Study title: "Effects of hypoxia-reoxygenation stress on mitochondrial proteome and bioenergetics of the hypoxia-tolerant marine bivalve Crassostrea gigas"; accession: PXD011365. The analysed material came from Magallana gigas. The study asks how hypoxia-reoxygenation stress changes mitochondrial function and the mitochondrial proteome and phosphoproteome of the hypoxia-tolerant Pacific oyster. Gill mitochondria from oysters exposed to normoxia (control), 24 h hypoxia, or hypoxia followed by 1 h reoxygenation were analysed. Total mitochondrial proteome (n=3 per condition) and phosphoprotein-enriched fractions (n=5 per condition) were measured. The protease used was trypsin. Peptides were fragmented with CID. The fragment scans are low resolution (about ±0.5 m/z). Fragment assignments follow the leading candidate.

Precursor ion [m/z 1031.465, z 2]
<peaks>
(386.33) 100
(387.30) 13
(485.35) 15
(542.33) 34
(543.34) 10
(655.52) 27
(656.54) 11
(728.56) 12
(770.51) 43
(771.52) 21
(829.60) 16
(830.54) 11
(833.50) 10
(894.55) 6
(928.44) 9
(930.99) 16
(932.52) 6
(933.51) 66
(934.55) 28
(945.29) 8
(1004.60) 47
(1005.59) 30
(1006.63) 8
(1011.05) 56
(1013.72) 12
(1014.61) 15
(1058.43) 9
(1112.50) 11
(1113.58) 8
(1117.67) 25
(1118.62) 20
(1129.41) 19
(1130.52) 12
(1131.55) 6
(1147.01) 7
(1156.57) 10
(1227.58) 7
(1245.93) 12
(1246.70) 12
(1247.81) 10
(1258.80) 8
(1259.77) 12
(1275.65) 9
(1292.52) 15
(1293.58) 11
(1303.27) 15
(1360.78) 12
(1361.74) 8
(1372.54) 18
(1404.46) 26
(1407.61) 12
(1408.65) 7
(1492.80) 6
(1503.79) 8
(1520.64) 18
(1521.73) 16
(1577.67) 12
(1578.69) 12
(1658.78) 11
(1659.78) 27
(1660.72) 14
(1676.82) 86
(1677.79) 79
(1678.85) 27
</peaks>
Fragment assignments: y3+ at 386.33, y4+ at 485.35, y5+ at 542.33, y6+ at 655.52, y7+ at 770.51, y8+ at 933.51, y9+ at 1004.60, y10+ at 1117.67, y11+ at 1246.70, y12+ at 1360.78, b7+ at 945.29, b8+ at 1058.43, b9+ at 1129.41, b10+ at 1292.52, b11+ at 1407.61, b12+ at 1520.64, b13+ at 1577.67, b14+ at 1676.82, b7-NH3+ at 928.44, b9-NH3+ at 1112.50, b10-NH3+ at 1275.65, b12-NH3+ at 1503.79, b14-H2O+ at 1658.78, b14-NH3+ at 1659.78, a12+ at 1492.80, y3+ iso1 at 387.30, y5+ iso1 at 543.34, y6+ iso1 at 656.54, y7+ iso1 at 771.52, y8+ iso1 at 934.55, y9+ iso1 at 1005.59, b9-NH3+ iso1 at 1113.58, y10+ iso1 at 1118.62, b9+ iso1 at 1130.52, y11+ iso1 at 1247.81, b10+ iso1 at 1293.58, y12+ iso1 at 1361.74, b11+ iso1 at 1408.65, b12+ iso1 at 1521.73, b13+ iso1 at 1578.69, b14-NH3+ iso1 at 1660.72, b14+ iso1 at 1677.79
Rank 1: YYDEMNELAYDLGVPNR
Confidence: 99%
Could also be: nothing close
PTMs: none | Calculated monoisotopic mass: 2060.9150 Da | Backbone bonds with an ion: 10 of 16 | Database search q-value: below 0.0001 | Neutral mass: 2060.915 Da | Stretches of unproven order: Y1-M5, P15-R17